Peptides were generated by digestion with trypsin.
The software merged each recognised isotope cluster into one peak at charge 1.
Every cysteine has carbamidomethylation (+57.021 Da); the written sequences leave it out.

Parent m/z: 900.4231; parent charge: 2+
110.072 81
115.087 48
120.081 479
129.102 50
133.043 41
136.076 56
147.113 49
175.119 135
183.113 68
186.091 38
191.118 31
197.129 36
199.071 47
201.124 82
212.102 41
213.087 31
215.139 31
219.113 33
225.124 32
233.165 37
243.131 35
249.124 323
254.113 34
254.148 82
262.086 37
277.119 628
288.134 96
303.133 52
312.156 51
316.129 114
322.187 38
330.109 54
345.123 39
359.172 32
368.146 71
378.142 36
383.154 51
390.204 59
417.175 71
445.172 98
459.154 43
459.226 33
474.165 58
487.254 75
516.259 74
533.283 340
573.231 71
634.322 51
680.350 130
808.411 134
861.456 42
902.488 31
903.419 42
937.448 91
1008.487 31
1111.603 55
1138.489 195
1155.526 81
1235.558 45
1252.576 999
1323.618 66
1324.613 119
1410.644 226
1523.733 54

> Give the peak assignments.
- 120.08: imm F
- 175.12: y1
- 183.11: int LS-H2O
- 201.12: int LS
- 212.10: int PN
- 249.12: a2
- 277.12: b2
- 288.13: int PW(diox)-CO
- 316.13: int PW(diox)
- 322.19: y2
- 359.17: int FPN
- 390.20: b3
- 445.17: int PW(diox)E
- 459.23: b4-H2O
- 516.26: y4-NH3
- 533.28: y4
- 573.23: int PW(diox)EQ
- 680.35: y5
- 808.41: y6
- 937.45: y7
- 1138.49: y8-NH3
- 1155.53: y8
- 1235.56: y9-NH3
- 1252.58: y9
- 1323.62: y10
- 1410.64: y11
- 1523.73: y12

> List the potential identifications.
FELSAPW(diox)EQFPNFR
Confidence in the match: probable

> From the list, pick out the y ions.
y1, y2, y4, y5, y6, y7, y8, y9, y10, y11 and y12.